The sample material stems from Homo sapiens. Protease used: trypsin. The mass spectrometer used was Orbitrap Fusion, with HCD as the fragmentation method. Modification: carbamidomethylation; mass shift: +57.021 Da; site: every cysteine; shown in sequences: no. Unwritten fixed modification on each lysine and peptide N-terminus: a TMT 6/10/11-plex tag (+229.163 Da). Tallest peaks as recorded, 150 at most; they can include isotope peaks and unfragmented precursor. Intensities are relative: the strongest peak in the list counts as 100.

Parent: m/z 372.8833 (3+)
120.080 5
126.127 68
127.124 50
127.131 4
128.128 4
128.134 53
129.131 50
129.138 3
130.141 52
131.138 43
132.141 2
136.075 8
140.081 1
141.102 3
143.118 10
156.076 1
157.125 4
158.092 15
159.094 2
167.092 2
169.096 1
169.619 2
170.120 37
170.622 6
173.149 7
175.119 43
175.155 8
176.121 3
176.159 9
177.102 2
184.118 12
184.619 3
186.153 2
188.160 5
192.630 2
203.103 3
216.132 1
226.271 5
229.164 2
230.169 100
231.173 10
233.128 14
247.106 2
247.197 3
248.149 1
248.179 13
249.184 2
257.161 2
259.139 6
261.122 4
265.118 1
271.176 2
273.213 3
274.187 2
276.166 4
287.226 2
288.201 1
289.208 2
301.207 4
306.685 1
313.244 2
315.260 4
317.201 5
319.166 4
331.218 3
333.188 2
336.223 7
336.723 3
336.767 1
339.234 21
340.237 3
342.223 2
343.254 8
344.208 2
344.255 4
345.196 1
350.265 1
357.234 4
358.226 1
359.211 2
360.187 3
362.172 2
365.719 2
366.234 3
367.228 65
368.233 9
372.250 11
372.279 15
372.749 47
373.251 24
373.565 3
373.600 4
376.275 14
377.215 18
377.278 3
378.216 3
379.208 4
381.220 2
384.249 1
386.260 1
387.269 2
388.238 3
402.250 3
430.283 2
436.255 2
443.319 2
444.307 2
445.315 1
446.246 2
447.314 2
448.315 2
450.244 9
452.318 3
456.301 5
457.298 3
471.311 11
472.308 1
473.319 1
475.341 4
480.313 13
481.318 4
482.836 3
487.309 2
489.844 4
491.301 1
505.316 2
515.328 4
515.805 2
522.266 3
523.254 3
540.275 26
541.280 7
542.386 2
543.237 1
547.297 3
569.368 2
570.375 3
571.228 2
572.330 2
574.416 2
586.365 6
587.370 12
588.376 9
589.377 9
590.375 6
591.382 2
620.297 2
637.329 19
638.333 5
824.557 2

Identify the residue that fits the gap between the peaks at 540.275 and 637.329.
A residue mass of 97.053, that of proline (P), matches the observed gap of 97.054.

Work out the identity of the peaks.
230.169 -> whole tag, 126.127 -> reporter, 367.228 -> b1, 128.134 -> reporter, 130.141 -> reporter, 129.131 -> reporter, 127.124 -> reporter, 175.119 -> y1, 131.138 -> reporter, 540.275 -> y4, 339.234 -> a1, 637.329 -> y5, 377.215 -> y3, 158.092 -> y1-NH3, 480.313 -> b2, 184.118 -> b1++, 231.173 -> whole tag iso1, 368.233 -> b1 iso1, 136.075 -> Y immonium, 541.280 -> y4 iso1, 259.139 -> y2-NH3, 638.333 -> y5 iso1, 127.131 -> reporter, 319.166 -> y5++, 481.318 -> b2 iso1, 276.166 -> y2, 128.128 -> reporter, 378.216 -> y3 iso1, 129.138 -> reporter, 360.187 -> y3-NH3, 184.619 -> b1++ iso1, 340.237 -> a1 iso1, 176.121 -> y1 iso1, 452.318 -> a2, 522.266 -> y4-H2O, 523.254 -> y4-NH3, 132.141 -> reporter iso1, 362.172 -> internal-PYT, 620.297 -> y5-NH3, 159.094 -> y1-NH3 iso1

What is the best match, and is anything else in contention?
HLPYTTR 99%